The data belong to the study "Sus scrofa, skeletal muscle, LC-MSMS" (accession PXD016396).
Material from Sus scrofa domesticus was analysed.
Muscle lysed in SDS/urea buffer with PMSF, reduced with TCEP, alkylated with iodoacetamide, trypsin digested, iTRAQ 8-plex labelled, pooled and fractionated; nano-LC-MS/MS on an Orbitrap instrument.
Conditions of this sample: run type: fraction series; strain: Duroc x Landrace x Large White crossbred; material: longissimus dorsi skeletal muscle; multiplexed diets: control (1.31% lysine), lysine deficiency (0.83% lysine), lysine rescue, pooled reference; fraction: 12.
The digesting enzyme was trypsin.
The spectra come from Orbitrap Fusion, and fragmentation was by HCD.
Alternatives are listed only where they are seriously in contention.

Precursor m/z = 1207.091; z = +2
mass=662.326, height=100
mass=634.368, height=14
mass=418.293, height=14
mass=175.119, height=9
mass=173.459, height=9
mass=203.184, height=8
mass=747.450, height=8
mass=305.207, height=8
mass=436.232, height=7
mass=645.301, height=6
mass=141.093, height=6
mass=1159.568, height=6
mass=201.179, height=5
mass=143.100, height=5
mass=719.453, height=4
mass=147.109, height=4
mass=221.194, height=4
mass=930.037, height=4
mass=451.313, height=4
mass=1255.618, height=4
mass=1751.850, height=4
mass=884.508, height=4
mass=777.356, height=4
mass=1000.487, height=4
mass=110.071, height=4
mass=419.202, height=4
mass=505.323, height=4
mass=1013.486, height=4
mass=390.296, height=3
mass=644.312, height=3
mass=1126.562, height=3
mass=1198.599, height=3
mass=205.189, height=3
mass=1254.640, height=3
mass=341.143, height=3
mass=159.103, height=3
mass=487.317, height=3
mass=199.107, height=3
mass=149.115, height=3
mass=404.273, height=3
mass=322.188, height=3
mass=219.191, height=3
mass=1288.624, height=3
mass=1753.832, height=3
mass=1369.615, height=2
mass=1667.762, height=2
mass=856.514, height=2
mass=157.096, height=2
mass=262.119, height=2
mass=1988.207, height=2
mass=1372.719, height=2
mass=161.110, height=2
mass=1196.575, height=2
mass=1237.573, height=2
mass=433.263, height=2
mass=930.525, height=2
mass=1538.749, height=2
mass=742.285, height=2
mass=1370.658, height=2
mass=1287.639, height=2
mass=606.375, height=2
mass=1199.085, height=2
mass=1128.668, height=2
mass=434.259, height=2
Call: (itraq8)-LSELHC(cam)DQLHVDPENFR
How sure: 0.99
PTMs: an iTRAQ 8-plex tag on the N-terminus and carbamidomethylation on C6 | Molecular formula: C97[13C]7H161N30[15N]O33S | Share of listed intensity explained: 64% | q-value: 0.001 | Precursor neutral mass: 2412.167 Da
Fragment ions:
- imm H, 110.071
- y1, 175.119
- int NF, 262.119
- y2, 322.188
- int PEN, 341.143
- a1, 390.296
- b1, 418.293
- y3-NH3, 419.202
- y3, 436.232
- b2-H2O, 487.317
- b2, 505.323
- a3, 606.375
- b3, 634.368
- b8 2+, 644.312
- y5-NH3, 645.301
- y5, 662.326
- b4, 747.450
- y6, 777.356
- a5, 856.514
- b5, 884.508
- y8, 1013.486
- y9, 1126.562
- b7, 1159.568
- precursor-NH3 2+, 1198.599
- y10-NH3, 1237.573
- y10, 1254.640
- b8, 1287.639
- b12, 1751.850